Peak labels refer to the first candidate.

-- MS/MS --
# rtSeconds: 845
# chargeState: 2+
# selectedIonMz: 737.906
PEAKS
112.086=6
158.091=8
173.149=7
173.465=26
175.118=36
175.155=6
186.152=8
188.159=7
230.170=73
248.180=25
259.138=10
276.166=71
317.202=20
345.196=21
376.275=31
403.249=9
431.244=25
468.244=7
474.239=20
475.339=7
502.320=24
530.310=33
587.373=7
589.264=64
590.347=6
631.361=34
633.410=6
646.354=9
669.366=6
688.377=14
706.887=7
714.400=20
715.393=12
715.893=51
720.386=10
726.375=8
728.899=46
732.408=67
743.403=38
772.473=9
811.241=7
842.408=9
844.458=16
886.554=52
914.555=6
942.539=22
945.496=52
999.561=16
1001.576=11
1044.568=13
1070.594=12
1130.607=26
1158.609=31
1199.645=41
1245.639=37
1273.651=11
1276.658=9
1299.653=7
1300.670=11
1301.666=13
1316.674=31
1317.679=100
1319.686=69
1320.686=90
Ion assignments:
  175.118 y1 +R
  276.166 y2 +T
  646.354 y6
  743.403 y7 +P
  844.458 y8 +T
  945.496 y9 +T
  1044.568 y10 +V
  1158.609 y11 +N
  317.202 b1 +(tmt)-S
  431.244 b2 +N
  530.310 b3 +V
  631.361 b4 +T
  732.408 b5 +T
  942.539 b7 +PL
  999.561 b8 +G
  1070.594 b9 +A
  1199.645 b10 +E
  158.091 y1-NH3
  259.138 y2-NH3
  726.375 y7-NH3
  714.400 b5-H2O
  403.249 a2
  502.320 a3
  914.555 a7
  728.899 precursor-H2O++
  468.244 internal-PLGAE
  112.086 immonium R-NH3
  230.170 whole tag
Possible sequences:
1) (tmt)-SNVTTPLGAETR - almost certain, 99%
Mods: a TMT 6/10/11-plex tag on the N-terminus; Elemental formula: C59[13C]4H108N17[15N]O22; Theoretical neutral mass: 1473.7990 Da; Cleavages seen: 11 of 11; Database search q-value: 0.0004; Protein's organism: Chaetomium thermophilum; Stretches of unproven order: none

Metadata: Sample source (organism): Thermochaetoides thermophila. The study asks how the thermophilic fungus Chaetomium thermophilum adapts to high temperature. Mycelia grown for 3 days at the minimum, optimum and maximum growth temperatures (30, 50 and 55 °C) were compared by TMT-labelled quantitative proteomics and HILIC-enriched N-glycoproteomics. Conditions of this sample: strain: CGMCC 3.17990; material: mycelium; medium: CCM medium; time: 3 days growth; temperature: 30, 50 and 55 °C mixed in one TMT set; fraction: 2. The sample was digested using trypsin. Mass spectrometer Q Exactive Plus, fragmentation HCD.